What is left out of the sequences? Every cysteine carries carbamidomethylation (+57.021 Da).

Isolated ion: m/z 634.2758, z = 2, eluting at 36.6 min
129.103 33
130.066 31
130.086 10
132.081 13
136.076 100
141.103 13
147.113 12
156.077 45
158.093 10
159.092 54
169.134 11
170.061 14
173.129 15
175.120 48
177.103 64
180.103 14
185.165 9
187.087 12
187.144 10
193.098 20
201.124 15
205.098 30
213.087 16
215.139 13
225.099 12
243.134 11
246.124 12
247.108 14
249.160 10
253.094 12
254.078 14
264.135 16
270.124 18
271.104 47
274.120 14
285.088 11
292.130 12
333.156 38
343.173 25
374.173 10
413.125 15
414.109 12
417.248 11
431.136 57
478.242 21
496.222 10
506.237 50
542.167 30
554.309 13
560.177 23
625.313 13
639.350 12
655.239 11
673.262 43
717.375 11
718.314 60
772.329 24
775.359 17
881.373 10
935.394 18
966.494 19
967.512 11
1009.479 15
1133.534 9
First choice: GFQYVLECDH - 99%
Modified residues: only the fixed ones | Chemical formula: C56H78N14O18S | Monoisotopic mass: 1266.5339 Da | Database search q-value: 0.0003 | Source protein: Beta-crystallin A4 (CRYBA4, P53673) | Organism: Homo sapiens | Observed mass: 1266.537 Da | Order taken from the database: G1-F2
Ions assigned:
ion	m/z
y1	156.077
y2	271.104
y3	431.136
y4	560.177
y5	673.262
y6	772.329
y7	935.394
b2	205.098
b3	333.156
b4	496.222
y2-H2O	253.094
y3-H2O	413.125
y4-H2O	542.167
b2-H2O	187.087
a2	177.103
internal-LE-CO	215.139
internal-LE	243.134
internal-QY-CO	264.135
internal-QY	292.130
Imm-Y	136.076

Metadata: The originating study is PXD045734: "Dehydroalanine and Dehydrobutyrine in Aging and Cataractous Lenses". Source species: Homo sapiens. Experimental condition: material: lens fiber cells; extract: urea-insoluble fraction; lens region: inner nucleus. The proteins were cleaved with trypsin. Mass spectrometer: Q Exactive. Fragmentation method: HCD.